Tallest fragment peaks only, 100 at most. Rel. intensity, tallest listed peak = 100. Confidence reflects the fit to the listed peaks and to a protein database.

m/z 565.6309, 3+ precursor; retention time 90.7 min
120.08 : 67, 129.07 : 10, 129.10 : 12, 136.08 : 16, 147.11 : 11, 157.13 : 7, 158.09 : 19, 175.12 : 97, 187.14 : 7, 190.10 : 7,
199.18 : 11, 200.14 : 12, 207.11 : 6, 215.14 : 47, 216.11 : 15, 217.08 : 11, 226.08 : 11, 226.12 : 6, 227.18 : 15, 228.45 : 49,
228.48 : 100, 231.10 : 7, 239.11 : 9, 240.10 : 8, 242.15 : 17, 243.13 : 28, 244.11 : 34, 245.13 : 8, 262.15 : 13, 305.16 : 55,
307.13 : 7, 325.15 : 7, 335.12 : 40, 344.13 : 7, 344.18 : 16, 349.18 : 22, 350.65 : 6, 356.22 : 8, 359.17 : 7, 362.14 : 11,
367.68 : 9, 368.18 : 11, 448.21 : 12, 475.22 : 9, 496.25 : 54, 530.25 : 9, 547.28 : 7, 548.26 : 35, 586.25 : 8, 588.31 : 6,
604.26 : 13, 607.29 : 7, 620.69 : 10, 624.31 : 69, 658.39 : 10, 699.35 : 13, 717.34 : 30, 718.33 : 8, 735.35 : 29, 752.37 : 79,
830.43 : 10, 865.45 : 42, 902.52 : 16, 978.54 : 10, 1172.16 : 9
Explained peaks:
175.12: y1 +R
262.15: y2 +S
349.18: y3 +S
496.25: y4 +F
624.31: y5 +Q
752.37: y6 +Q
865.45: y7 +L
978.54: y8 +L
243.13: b2 +LE
475.22: b4 +MT
604.26: b5 +E
717.34: b6 +L
830.43: b7 +L
158.09: y1-NH3
245.13: y2-NH3
607.29: y5-NH3
735.35: y6-NH3
367.68: y6-H2O^2+
368.18: y6-NH3^2+
586.25: b5-H2O
699.35: b6-H2O
215.14: a2
199.18: internal LL-CO
227.18: internal LL
231.10: internal TE
242.15: internal LQ
344.13: internal EMT-H2O
344.18: internal TEL
356.22: internal ELL
362.14: internal EMT
120.08: imm. F
Rank 1: LEMTELLLQQFSSR [0.99]
Modified residues: none
Molecular formula: C74H123N19O24S
Calculated mass: 1693.8709 Da
Precursor mass error: -0.0 ppm
Explained intensity: 58%
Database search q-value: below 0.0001
Protein match: Golgin subfamily A member 2 (GOLGA2, Q08379)
Location: 342-355
Organism: Homo sapiens
Measured neutral mass: 1693.871 Da

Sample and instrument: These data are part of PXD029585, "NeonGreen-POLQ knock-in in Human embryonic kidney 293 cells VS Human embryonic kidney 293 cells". The sample was sourced from Homo sapiens. Recorded for this sample: strain: HEK-293T; material: nuclear extract; extract: mNeonGreen-Trap immunoprecipitation. Peptides were generated by digestion with trypsin. Instrument and fragmentation method: Orbitrap Exploris 480, HCD.